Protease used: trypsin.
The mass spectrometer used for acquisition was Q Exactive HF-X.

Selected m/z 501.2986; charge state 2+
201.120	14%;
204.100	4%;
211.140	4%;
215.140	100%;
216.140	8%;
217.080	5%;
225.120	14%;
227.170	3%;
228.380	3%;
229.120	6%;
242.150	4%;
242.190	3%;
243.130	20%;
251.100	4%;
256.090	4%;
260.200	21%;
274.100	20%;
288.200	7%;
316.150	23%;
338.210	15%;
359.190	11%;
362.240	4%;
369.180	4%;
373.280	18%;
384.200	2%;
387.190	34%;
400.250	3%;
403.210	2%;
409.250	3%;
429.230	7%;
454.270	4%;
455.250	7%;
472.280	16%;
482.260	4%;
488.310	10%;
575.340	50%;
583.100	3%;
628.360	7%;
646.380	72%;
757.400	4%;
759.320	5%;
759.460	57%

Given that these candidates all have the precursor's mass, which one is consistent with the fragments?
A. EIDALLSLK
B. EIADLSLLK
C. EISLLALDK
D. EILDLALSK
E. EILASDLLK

E

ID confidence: very high
Labelled peaks:
m/z 260.200: y2 +LK
m/z 373.280: y3 +L
m/z 488.310: y4 +D
m/z 575.340: y5 +S
m/z 646.380: y6 +A
m/z 759.460: y7 +L
m/z 243.130: b2 +EI
m/z 628.360: y6-H2O
m/z 225.120: b2-H2O
m/z 338.210: b3-H2O
m/z 409.250: b4-H2O
m/z 215.140: a2
m/z 229.120: DL internal
m/z 316.150: SDL internal
m/z 387.190: LASD internal